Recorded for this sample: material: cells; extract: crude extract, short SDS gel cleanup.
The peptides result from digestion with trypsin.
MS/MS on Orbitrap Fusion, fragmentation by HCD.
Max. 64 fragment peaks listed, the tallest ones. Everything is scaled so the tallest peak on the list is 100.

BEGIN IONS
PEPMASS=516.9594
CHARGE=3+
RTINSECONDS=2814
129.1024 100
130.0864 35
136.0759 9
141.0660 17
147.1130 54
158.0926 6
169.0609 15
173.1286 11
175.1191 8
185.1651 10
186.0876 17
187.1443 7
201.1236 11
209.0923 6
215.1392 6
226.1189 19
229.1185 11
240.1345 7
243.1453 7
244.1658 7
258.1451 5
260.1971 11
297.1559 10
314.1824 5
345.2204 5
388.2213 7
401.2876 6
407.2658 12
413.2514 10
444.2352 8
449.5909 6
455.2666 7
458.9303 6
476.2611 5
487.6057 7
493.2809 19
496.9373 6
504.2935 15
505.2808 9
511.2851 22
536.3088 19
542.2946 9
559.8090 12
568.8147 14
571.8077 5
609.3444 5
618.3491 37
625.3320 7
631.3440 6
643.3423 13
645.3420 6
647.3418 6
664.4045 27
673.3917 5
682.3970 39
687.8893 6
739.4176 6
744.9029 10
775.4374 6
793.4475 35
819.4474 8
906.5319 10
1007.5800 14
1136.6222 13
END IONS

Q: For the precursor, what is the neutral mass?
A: Applying (m/z − 1.00728) × 3 yields 1547.856 Da.

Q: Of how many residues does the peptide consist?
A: Residue count: 13.

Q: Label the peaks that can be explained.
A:
129.10  y1-H2O+
130.09  y1-NH3+
147.11  y1+
158.09  a2+
169.06  b2-NH3+
186.09  b2+
187.14  TL-CO internal
201.12  VE-CO internal
215.14  TL internal
229.12  VE internal
240.13  EK-H2O internal
243.15  NK internal
258.15  EK internal
260.20  y2+
297.16  b3-NH3+
314.18  b3+
388.22  y6-H2O++
407.27  y3+
413.25  b4+
455.27  y11+++
493.28  y12+++
504.29  y8++
511.29  parent-NH3+++
536.31  y4+
542.29  b5+
559.81  y9-H2O++
568.81  y9++
571.81  b10++
609.34  y10-H2O++
618.35  y10++
625.33  b6-H2O+
643.34  b6+
645.34  b11++
664.40  y5+
673.39  y11-H2O++
682.40  y11++
739.42  y12++
775.44  y6-H2O+
793.45  y6+
906.53  y7+
1007.58  y8+
1136.62  y9+

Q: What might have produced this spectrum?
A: ANKVETLEKEFIK (firm, 99%)